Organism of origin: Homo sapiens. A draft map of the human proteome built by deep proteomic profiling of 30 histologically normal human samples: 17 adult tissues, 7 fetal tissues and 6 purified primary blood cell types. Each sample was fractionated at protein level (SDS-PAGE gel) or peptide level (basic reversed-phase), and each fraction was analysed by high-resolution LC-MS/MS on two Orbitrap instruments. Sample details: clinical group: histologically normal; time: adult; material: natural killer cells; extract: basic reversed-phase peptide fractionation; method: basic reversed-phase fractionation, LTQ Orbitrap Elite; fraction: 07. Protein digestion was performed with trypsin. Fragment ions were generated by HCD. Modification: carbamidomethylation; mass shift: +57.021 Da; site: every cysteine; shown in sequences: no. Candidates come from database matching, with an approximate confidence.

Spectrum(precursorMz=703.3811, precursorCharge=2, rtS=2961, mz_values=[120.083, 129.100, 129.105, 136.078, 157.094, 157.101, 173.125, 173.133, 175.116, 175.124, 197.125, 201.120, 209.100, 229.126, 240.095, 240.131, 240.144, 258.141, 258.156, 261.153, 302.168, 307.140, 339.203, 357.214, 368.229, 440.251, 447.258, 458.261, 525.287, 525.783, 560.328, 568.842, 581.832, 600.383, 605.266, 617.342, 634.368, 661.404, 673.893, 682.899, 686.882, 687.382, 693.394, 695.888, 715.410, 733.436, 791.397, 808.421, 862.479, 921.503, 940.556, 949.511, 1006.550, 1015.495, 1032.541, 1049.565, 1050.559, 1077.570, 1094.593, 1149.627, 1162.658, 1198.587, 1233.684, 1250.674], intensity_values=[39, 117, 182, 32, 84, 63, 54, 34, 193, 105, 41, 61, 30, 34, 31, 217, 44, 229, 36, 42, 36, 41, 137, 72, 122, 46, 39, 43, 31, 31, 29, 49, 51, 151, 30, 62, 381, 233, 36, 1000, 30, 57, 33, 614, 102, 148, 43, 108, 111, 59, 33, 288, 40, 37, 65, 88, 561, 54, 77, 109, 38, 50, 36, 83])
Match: (+42.01)-ITVTSEVPFSKR, fairly confident, 90%
Formula: C63H104N16O20; Calculated monoisotopic mass: 1404.7613 Da; Error: -9.7 ppm; Share of listed intensity explained: 26%; Cleavages seen: 7 of 11; Protein's organism: Homo sapiens; Order not fixed by the main ion series: P8-R12
Ions assigned: imm F (120.083); y9++ (525.783); y5-NH3 (617.342); y5 (634.368); y6 (733.436); y7 (862.479); y8 (949.511); y9-H2O (1032.541); y9 (1050.559); y10 (1149.627); y11 (1250.674)